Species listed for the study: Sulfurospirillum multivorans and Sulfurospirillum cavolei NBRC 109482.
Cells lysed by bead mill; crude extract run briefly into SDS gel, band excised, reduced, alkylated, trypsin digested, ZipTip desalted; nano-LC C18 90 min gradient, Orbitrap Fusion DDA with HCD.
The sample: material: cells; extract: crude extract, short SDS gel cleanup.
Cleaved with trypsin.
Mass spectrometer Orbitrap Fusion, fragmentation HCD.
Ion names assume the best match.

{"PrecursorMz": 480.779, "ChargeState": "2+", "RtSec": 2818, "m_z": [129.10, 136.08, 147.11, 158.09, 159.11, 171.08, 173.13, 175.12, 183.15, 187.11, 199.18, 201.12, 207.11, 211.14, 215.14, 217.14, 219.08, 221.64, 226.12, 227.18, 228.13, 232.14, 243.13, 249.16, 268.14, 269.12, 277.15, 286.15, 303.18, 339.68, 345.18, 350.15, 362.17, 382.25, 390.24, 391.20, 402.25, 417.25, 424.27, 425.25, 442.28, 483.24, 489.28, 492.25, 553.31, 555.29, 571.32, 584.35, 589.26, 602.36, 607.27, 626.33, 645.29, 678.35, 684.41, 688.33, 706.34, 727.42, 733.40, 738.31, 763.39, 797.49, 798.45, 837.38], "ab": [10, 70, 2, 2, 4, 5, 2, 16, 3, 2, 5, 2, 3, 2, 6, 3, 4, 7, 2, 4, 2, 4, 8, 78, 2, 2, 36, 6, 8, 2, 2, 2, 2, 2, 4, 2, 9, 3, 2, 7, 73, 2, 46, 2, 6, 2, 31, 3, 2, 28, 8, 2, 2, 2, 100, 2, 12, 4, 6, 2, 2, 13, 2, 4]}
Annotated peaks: imm Y 136.08; y1-NH3 158.09; y1 175.12; int. PI-CO 183.15; int. LL-CO 199.18; int. PI 211.14; int. LE-CO 215.14; y4++ 221.64; int. LL 227.18; y2 232.14; int. LE 243.13; a2 249.16; b2 277.15; b3 390.24; y4-H2O 424.27; y4-NH3 425.25; y4 442.28; y5-H2O 553.31; y5 571.32; y6 684.41; y7 797.49
Likeliest peptide: YLLEPIGR
Confidence: 99%
Calculated monoisotopic mass: 959.5440 Da | Share of listed intensity explained: 69% | Bond coverage: 6 of 7 | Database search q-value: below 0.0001 | Species: Sulfurospirillum multivorans | Order not fixed by the main ion series: P5-I6